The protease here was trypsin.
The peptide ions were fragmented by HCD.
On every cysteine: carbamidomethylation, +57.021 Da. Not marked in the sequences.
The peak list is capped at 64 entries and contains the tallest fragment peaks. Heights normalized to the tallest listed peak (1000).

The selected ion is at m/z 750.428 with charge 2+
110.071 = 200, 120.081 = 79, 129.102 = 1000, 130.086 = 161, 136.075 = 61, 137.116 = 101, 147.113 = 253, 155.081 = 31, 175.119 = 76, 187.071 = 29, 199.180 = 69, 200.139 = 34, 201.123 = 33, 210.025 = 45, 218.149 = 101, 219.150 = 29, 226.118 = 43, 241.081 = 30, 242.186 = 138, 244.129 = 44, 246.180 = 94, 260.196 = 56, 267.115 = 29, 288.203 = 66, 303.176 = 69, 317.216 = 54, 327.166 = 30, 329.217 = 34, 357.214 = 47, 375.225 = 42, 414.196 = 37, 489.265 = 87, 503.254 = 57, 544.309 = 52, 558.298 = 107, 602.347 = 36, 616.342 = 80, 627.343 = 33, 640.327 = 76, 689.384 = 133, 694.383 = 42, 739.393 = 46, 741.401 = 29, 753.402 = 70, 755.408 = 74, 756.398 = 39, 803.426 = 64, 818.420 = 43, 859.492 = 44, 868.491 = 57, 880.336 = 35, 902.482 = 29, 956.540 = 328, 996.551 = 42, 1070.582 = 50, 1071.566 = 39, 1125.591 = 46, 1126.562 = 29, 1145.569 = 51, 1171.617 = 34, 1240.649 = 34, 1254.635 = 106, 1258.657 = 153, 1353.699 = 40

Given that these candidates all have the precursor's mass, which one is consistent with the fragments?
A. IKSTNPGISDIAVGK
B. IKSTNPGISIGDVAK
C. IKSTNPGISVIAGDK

Answer: B

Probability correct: 99%
Peak labels: 129.102 [y_1-H2O] | 130.086 [y_1-NH3] | 147.113 [y_1] | 200.139 [y_2-H2O] | 201.123 [y_2-NH3] | 218.149 [y_2] | 242.186 [b_2] | 317.216 [y_3] | 329.217 [b_3] | 489.265 [y_5] | 544.309 [b_5] | 602.347 [y_6] | 689.384 [y_7] | 859.492 [y_9] | 956.540 [y_10] | 1070.582 [y_11] | 1171.617 [y_12] | 1240.649 [y_13-H2O] | 1258.657 [y_13]